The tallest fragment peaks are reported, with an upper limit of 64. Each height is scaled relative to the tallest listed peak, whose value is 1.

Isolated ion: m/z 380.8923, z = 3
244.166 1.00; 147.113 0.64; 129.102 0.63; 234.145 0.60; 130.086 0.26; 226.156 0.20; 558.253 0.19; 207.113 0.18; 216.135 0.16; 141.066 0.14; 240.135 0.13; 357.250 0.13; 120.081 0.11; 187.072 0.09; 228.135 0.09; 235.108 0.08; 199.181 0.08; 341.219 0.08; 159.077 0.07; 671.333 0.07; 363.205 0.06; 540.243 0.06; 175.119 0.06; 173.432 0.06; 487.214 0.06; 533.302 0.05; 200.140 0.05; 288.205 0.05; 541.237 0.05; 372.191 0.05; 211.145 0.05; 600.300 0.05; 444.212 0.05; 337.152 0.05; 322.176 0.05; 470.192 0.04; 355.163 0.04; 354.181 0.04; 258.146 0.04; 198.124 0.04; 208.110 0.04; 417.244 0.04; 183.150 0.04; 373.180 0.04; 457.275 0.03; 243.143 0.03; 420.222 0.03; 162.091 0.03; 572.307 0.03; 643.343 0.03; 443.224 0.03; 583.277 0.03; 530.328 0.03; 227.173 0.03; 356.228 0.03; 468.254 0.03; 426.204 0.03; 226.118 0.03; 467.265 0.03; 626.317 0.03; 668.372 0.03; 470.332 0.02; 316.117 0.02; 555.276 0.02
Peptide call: ADEKNIIIPK
Estimated confidence: 0.99
Modified residues: none
Precursor mass error: +0.0 ppm
Matched intensity: 56%
Cleavages seen: 8 of 9
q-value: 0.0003
Species: Fusobacterium nucleatum
Precursor neutral mass: 1139.655 Da
Order not shown by the fragments: A1-D2
Interpreted peaks: y1-H2O (129.102) | y1-NH3 (130.086) | y1 (147.113) | a2 (159.077) | b2 (187.072) | y2-H2O (226.156) | y2 (244.166) | b3 (316.117) | int NII (341.219) | int KNI (356.228) | y3 (357.250) | int EKN (372.191) | b4-H2O (426.204) | b4 (444.212) | y4 (470.332) | int DEKN (487.214) | b5-H2O (540.243) | b5 (558.253) | a6 (643.343) | b6 (671.333)

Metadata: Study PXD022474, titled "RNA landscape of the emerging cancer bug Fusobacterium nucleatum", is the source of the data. Organism of origin: Fusobacterium nucleatum subsp. nucleatum ATCC 23726. Sample details: strain: ATCC 23726. Peptides were generated by digestion with trypsin. Instrument used: Orbitrap Fusion. Fragmentation used: HCD.